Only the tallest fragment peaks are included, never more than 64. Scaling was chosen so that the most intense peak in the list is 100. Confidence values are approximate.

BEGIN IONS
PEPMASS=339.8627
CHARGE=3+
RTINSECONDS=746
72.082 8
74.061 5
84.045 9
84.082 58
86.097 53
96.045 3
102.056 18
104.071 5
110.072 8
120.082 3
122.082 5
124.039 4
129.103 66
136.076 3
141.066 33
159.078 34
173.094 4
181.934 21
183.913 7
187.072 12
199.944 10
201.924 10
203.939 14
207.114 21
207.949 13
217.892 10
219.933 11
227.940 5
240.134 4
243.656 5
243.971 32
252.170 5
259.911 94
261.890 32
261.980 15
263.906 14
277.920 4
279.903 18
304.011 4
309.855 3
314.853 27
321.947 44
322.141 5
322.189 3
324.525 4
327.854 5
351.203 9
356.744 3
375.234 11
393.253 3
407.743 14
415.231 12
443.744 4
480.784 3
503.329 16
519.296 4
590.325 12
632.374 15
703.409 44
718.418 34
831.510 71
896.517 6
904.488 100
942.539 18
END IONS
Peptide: GEKAEKRSI, probability 0.99
Calculated monoisotopic mass: 1016.5615 Da | Precursor error: +4.7 ppm | Matched intensity: 34% | Backbone bonds with an ion: 7 of 8 | Measured neutral mass: 1016.566 Da | Order not fixed by the main ion series: R7-S8
Identified fragments: {"E-18 immonium": 84.045, "K-17 immonium": 84.082, "L/I immonium": 86.097, "E immonium": 102.056, "a2": 159.078, "b2": 187.072, "y4-17(2+)": 243.656, "y4(2+)": 252.170, "y3": 375.234, "y7-17(2+)": 407.743, "b8(2+)": 443.744, "y8(2+)": 480.784, "y4": 503.329, "y5": 632.374, "y6": 703.409, "y7": 831.510, "y8-18": 942.539}

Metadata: The sample analysed here came from Homo sapiens. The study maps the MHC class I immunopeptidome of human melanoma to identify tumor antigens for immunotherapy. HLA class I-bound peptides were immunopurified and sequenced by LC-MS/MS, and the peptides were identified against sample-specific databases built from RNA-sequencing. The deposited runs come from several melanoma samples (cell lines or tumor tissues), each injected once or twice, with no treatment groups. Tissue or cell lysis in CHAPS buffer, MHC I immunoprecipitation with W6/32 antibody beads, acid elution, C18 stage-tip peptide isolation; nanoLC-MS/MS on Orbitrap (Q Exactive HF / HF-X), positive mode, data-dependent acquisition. The sample: extract: MHC class I immunoprecipitated peptides. The analysis was done without digesting the sample with a protease.